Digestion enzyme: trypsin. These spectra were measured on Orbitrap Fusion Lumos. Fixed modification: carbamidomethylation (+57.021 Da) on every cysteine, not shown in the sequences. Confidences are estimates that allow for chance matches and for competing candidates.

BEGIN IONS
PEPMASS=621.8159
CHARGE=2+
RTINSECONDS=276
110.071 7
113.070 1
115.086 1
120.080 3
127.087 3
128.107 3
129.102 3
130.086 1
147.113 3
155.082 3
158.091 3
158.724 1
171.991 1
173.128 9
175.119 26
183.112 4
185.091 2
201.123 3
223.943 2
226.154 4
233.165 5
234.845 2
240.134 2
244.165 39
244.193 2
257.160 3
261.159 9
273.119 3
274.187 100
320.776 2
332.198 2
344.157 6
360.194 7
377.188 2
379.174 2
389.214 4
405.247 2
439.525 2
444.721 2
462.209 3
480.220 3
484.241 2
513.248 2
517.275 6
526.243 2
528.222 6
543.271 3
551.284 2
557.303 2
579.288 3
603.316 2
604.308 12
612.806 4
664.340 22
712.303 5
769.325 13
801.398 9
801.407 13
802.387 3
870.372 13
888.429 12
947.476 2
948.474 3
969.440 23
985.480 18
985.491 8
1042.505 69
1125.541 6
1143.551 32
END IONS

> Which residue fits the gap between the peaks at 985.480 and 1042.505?
Observed difference: 57.025. Matching residue: glycine (G). Residue mass: 57.021.

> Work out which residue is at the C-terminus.
The residue is arginine (R).

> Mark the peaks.
  110.071 H immonium
  120.080 F immonium
  127.087 int. GP-CO
  155.082 int. GP
  158.091 y1-NH3
  173.128 a2
  175.119 y1
  183.112 b2-H2O
  185.091 int. PS
  201.123 b2
  240.134 b3-H2O
  257.160 y2-NH3
  274.187 y2
  379.174 int. GPSH
  389.214 y3
  444.721 y7 2+
  484.241 y8-H2O 2+
  513.248 y9-NH3 2+
  517.275 y4
  526.243 b10-NH3 2+
  528.222 int. HFQD
  579.288 b6
  612.806 parent-H2O 2+
  664.340 y5
  712.303 int. PSHFQD
  801.398 y6
  888.429 y7
  969.440 b9
  985.480 y8
  1042.505 y9
  1125.541 y10-H2O
  1143.551 y10

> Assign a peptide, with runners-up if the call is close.
VTGPSHFQDVR
Confidence: confident, 99%

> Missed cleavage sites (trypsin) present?
None.